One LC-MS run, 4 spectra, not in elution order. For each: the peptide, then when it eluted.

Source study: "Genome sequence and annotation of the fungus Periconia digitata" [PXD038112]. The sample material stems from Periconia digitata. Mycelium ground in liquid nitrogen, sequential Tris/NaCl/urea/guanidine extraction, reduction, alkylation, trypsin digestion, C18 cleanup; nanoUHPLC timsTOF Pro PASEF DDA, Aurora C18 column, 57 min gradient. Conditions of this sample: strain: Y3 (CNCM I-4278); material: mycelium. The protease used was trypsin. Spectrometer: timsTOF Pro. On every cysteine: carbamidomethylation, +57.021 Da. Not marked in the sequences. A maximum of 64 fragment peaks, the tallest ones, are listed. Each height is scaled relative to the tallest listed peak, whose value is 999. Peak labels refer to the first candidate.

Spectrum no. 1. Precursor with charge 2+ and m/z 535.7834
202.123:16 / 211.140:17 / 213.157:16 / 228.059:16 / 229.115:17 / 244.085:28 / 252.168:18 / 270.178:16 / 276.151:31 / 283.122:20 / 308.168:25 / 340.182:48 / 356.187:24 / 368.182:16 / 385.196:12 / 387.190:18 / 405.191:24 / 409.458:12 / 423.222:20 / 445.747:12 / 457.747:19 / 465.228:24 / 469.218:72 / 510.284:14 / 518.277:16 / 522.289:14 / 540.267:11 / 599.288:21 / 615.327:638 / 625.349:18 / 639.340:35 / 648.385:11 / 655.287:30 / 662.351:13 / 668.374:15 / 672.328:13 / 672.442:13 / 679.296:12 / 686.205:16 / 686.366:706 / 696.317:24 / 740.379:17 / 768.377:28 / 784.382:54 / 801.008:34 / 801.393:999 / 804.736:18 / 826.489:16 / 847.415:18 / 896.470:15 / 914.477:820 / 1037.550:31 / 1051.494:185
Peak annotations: 276.15 y_2, 405.19 y_3, 518.28 y_4, 615.33 y_5, 308.17 y_5^2+, 686.37 y_6, 801.39 y_7, 914.48 y_8, 457.75 y_8^2+, 270.18 b_3, 387.19 y_3-H2O, 896.47 y_8-H2O, 252.17 b_3-H2O, 211.14 internal PL, 213.16 internal VL, 229.12 internal LD, 340.18 internal PLE
Suggested sequence: GVLDAPLEEK
Reliability: 0.99
Runners-up: -
RT: 25.0 min

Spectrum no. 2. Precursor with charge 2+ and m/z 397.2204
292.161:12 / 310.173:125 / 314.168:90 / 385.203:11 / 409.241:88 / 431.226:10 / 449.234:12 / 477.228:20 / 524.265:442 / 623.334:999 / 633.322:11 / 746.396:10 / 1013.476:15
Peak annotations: 310.17 y_2, 409.24 y_3, 524.27 y_4, 623.33 y_5, 385.20 b_4, 292.16 y_2-H2O, 314.17 internal VDV, 477.23 internal VDVY
Suggested sequence: GLVDVYK
Reliability: 0.99
Runners-up: -
RT: 19.8 min

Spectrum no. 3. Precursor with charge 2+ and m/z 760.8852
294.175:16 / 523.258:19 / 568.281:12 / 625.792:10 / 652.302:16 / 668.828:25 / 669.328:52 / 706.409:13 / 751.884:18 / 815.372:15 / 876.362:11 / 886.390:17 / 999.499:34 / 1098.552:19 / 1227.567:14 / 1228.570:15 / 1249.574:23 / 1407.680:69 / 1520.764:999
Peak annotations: 294.18 y_2, 706.41 y_6, 668.83 y_11^2+, 1407.68 y_12, 523.26 b_5, 652.30 b_6, 815.37 b_7, 886.39 b_8, 1098.55 b_10, 751.88 parent-H2O^2+, 1520.76 parent
Suggested sequence: IASNHEYALVEFK
Reliability: 0.99
Runners-up: -
RT: 23.4 min

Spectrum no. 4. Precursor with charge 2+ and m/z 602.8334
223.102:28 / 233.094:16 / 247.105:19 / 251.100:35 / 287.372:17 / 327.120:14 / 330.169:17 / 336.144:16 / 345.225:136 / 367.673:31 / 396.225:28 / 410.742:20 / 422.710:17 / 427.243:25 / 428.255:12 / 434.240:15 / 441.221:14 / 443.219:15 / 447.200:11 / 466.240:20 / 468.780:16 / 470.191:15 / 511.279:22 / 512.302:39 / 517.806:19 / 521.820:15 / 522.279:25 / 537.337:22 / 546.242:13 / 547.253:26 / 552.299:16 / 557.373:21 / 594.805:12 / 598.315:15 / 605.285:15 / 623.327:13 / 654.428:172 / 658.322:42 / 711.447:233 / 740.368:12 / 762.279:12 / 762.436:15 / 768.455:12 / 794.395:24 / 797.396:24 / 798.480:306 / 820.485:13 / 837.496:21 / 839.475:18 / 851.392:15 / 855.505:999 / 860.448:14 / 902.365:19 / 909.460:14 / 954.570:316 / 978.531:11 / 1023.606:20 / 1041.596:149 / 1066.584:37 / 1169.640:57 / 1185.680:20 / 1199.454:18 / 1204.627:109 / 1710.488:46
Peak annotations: 345.23 y_3, 557.37 y_5, 654.43 y_6, 711.45 y_7, 798.48 y_8, 855.51 y_9, 428.26 y_9^2+, 954.57 y_10, 1041.60 y_11, 251.10 b_2, 860.45 b_9, 837.50 y_9-H2O, 468.78 y_10-H2O^2+, 512.30 y_11-H2O^2+, 233.09 b_2-H2O
Suggested sequence: YSVGSGPLVGLR
Reliability: 0.99
Runners-up: -
RT: 28.2 min